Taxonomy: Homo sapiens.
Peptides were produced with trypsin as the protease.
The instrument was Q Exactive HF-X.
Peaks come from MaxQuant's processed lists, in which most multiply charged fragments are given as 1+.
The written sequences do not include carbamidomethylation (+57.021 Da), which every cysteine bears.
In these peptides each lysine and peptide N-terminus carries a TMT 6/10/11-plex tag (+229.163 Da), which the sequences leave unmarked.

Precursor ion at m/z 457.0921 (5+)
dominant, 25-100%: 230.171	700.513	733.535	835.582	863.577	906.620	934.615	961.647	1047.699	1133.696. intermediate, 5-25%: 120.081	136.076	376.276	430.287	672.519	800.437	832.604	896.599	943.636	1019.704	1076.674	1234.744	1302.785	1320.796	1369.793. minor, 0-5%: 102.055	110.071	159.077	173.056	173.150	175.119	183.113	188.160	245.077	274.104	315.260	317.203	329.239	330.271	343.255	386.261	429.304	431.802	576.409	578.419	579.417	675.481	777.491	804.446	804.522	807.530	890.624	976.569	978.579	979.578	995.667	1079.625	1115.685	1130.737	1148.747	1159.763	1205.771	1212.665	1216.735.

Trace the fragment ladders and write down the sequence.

The 5+ precursor ion, m/z 457.0921, has neutral mass 2280.424 Da.

From a start of water plus a proton (19.018), the y ions read from the C-terminal end:
y1 376.276: +357.258 = K(+229.16)
y2 733.535: +357.259 = K(+229.16)
y3 832.604: +99.069 = V
y4 961.647: +129.043 = E
y5 1076.674: +115.027 = D
y6 1133.696: +57.022 = G
y7 1234.744: +101.048 = T
From the last y ion up to MH+: 1046.69 = a stretch of undetermined residues

Start at 1.007 (a proton) and follow the b series from the N-terminus:
b1 343.255: +342.248 = L/I with the terminal +229.16
b2 700.513: +357.258 = K(+229.16)
b3 863.577: +163.064 = Y
b4 934.615: +71.038 = A
b5 1047.699: +113.084 = L/I
b6 1148.747: +101.048 = T
b7 1205.771: +57.024 = G
b8 1320.796: +115.025 = D

Calculated mass 2280.423 Da; matched peptide LKYALTGDEVKK. These steps cannot tell L from I.

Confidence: 99%
Fragment ions:
| m/z | ion |
|---|---|
| 102.055 | imm(E) |
| 136.076 | imm(Y) |
| 159.077 | internal TG |
| 173.056 | internal GD |
| 230.171 | whole tag |
| 245.077 | internal DE |
| 274.104 | internal TGD |
| 315.260 | a1 |
| 343.255 | b1 |
| 376.276 | y1 |
| 672.519 | a2 |
| 700.513 | b2 |
| 733.535 | y2 |
| 832.604 | y3 |
| 835.582 | a3 |
| 863.577 | b3 |
| 906.620 | a4 |
| 934.615 | b4 |
| 943.636 | y4-H2O |
| 961.647 | y4 |
| 1019.704 | a5 |
| 1047.699 | b5 |
| 1076.674 | y5 |
| 1115.685 | y6-H2O |
| 1130.737 | b6-H2O |
| 1133.696 | y6 |
| 1148.747 | b6 |
| 1205.771 | b7 |
| 1216.735 | y7-H2O |
| 1234.744 | y7 |
| 1302.785 | b8-H2O |
| 1320.796 | b8 |